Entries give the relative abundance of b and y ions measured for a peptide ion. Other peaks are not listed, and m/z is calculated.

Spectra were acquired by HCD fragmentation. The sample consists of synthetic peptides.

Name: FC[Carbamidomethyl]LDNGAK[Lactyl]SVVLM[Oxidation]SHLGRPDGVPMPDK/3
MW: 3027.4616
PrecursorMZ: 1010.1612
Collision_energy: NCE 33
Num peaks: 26
147.1128 11 y1
262.1397 7 y2
359.1925 100 y3
490.2330 6 y4
587.2858 69 y5
709.8641 4 y13²⁺
743.3756 28 y7
753.3801 7 y14²⁺
826.8978 6 y15²⁺
883.4398 8 y16²⁺
932.9741 11 y17²⁺
955.4553 13 y9
982.5082 6 y18²⁺
1026.0243 22 y19²⁺
1111.5564 5 y10
1126.0823 16 y20²⁺
1161.6008 6 y21²⁺
1168.5779 24 y11
1190.1116 12 y22²⁺
1247.1331 10 y23²⁺
1281.6620 14 y12
1304.6465 17 y24²⁺
1361.1886 12 y25²⁺
1418.7209 9 y13
1505.7529 10 y14
1765.8724 6 y16